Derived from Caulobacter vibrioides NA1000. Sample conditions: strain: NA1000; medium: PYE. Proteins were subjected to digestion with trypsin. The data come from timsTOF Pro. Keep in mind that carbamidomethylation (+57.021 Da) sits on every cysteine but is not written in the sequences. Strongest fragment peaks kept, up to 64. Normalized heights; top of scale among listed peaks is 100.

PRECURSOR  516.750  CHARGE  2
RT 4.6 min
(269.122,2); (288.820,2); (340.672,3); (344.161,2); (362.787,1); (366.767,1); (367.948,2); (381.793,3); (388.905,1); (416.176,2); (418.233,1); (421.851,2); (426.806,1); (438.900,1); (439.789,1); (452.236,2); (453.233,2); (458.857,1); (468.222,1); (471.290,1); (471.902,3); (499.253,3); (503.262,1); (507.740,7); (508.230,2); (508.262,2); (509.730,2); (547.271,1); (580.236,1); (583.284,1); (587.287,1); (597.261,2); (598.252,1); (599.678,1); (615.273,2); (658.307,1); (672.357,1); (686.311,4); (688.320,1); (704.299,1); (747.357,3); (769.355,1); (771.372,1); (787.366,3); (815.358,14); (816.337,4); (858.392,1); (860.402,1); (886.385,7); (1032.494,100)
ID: EREAEAEAK - almost certain
PTMs: none | Molecular formula: C41H69N13O18 | Calculated monoisotopic mass: 1031.4884 Da | Explained intensity: 74% | Bonds covered: 7 of 8 | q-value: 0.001 | Protein: Protein QmcA (CCNA_03485, A0A0H3CDE5) | Protein positions: 227-235 | Taxon: Caulobacter vibrioides | Measured neutral mass: 1031.485 Da
Annotation: b2-NH3 = 269.122 | y4 = 418.233 | y8^2 = 452.236 | b4-H2O = 468.222 | prec-H2O^2 = 507.740 | prec-NH3^2 = 508.230 | y5 = 547.271 | b5-H2O = 597.261 | b5-NH3 = 598.252 | b5 = 615.273 | b6 = 686.311 | y7 = 747.357 | a7 = 787.366 | b7 = 815.358 | a8 = 858.392 | b8 = 886.385 | prec = 1032.494